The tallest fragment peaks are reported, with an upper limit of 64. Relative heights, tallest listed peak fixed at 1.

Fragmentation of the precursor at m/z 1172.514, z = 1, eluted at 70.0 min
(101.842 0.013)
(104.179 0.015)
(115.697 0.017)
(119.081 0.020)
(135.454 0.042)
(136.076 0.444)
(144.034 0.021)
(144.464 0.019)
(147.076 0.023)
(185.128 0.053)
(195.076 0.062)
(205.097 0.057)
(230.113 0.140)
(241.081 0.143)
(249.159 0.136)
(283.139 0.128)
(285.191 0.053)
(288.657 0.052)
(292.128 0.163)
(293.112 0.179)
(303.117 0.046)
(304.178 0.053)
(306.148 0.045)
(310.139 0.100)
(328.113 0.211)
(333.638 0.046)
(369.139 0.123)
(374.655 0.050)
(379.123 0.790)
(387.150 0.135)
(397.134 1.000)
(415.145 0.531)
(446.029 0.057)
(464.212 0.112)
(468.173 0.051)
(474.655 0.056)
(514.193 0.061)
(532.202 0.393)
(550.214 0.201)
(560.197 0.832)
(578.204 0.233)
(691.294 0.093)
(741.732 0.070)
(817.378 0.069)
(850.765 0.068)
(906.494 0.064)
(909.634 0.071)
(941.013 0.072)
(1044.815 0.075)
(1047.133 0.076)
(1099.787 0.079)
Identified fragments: 136.08 [Imm-Y], 241.08 [b2+], 292.13 [y2-H2O+], 310.14 [y2+], 328.11 [b3+], 387.15 [a4+], 415.15 [b4+], 464.21 [y4-H2O+], 550.21 [a5+], 560.20 [b5-H2O+], 578.20 [b5+], 691.29 [b6+]
Best match: (-17.03)-QESSYIATQY
Certainty: 99%
PTMs: cyclisation to pyroglutamate on the N-terminus
Molecular formula: C52H73N11O20
Share of listed intensity explained: 42%
Bonds covered: 6 of 9
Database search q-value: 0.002
Protein's organism: Homo sapiens
Order not shown by the fragments: Q1-E2, A7-T8, Q9-Y10

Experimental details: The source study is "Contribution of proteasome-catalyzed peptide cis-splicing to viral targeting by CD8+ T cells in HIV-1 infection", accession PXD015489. Species: Homo sapiens. Sample details: strain: C8166; material: T cell line cells; treatment: HIV-1 IIIB infection; extract: HLA class I-bound peptides (W6/32 immunoprecipitation). Protease digestion: not performed. Spectra from Orbitrap Fusion Lumos.